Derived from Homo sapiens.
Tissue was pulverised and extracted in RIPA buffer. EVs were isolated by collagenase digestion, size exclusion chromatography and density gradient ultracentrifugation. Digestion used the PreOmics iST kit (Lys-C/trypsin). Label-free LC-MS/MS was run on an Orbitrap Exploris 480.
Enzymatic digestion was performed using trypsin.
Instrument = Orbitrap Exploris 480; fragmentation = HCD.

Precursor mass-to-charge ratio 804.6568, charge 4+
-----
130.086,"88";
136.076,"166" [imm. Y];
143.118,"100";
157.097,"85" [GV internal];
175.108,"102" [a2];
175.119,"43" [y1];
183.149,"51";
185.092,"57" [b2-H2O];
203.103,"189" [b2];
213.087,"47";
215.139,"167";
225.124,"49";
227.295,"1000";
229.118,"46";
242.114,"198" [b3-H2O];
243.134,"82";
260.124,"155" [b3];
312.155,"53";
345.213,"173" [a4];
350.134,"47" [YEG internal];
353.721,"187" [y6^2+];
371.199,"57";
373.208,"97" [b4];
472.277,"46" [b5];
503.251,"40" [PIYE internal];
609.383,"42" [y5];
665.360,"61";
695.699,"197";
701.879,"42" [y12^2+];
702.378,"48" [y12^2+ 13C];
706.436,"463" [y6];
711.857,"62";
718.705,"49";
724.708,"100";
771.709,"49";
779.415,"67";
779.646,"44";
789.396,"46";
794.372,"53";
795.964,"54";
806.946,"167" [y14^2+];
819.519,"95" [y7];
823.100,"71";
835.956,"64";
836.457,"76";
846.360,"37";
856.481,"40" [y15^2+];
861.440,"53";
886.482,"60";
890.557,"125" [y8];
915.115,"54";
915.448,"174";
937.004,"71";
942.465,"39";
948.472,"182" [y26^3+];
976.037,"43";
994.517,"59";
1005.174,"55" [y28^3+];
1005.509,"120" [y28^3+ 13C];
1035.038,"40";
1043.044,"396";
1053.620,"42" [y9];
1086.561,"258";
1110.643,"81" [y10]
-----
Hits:
1) TTGIVM(+15.99)DSGDGVTH(+15.99)TVPIYEGYALPHAILR (60%)
2) another sequence or form (40%)
Observed mass: 3214.598 Da